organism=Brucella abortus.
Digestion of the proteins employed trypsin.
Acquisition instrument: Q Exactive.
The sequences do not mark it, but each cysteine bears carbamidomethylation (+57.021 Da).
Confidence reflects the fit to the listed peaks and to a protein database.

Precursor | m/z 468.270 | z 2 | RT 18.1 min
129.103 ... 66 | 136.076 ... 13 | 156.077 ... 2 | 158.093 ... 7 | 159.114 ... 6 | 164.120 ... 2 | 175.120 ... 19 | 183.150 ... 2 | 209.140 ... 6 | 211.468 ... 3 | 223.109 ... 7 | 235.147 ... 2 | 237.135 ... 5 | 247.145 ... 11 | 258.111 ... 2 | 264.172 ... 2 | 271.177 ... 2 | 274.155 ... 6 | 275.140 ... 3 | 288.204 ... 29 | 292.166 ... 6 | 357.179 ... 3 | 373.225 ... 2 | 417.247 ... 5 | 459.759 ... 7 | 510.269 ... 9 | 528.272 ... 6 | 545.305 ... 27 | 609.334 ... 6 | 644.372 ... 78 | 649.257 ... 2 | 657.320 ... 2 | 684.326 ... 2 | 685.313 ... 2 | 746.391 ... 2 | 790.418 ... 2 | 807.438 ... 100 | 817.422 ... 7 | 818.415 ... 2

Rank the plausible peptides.
KYVQELR
Certainty: high
Alternatives: none

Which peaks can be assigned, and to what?
imm Y 136.076; y1-NH3 158.093; y1 175.120; int. QE 258.111; a2 264.172; y2-NH3 271.177; b2-H2O 274.155; b2-NH3 275.140; y2 288.204; b2 292.166; int. VQE 357.179; b3-H2O 373.225; y3 417.247; prec-NH3 2+ 459.759; y4 545.305; y5 644.372; y6-NH3 790.418; y6 807.438

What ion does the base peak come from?
m/z 807.438 represents y6, namely the last 6 residues (YVQELR), charge 1+.

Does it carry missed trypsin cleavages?
1 missed, following K1.